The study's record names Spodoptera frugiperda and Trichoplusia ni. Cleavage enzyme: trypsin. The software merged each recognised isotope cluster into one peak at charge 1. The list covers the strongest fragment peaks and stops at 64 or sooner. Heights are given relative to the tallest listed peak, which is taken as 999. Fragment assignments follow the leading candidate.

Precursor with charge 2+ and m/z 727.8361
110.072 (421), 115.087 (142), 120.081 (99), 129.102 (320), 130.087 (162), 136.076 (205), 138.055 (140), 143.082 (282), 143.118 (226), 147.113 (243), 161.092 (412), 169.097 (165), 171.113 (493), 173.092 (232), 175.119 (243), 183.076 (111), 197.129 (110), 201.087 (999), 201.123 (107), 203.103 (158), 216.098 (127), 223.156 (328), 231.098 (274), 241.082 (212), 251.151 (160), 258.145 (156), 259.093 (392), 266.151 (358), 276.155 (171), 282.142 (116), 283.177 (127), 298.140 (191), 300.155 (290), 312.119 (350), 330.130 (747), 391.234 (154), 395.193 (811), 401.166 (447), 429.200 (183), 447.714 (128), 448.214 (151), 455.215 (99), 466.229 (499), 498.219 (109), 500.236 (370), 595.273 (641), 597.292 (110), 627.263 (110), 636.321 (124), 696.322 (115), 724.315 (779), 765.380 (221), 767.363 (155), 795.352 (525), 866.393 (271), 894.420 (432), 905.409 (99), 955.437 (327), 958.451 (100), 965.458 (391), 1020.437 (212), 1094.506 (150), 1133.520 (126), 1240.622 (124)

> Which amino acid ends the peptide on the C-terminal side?
That is alanine (A).

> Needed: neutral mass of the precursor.
That works out to 1453.658 Da: (m/z − 1.00728) × 2.

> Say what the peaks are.
* 143.082 = y2-H2O
* 143.118 = a2
* 161.092 = y2
* 171.113 = b2
* 266.151 = internal-APP
* 282.142 = b3-H2O
* 298.140 = internal-EAP
* 300.155 = b3
* 312.119 = internal-AEE-H2O
* 330.130 = internal-AEE
* 395.193 = internal-EAPP
* 401.166 = internal-AEEA
* 429.200 = b4
* 466.229 = internal-PPAEA
* 498.219 = internal-PAEAE
* 500.236 = b5
* 595.273 = internal-PPAEAE
* 597.292 = b6
* 627.263 = internal-PAEAEE
* 765.380 = b8
* 894.420 = b9
* 955.437 = y10
* 965.458 = b10
* 1094.506 = b11

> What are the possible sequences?
VAEEAPPAEAEEAAA
Reliability: very high

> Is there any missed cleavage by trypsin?
None present.

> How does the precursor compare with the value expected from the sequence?
Using the theoretical m/z of 727.8359, one obtains an error of +0.3 ppm.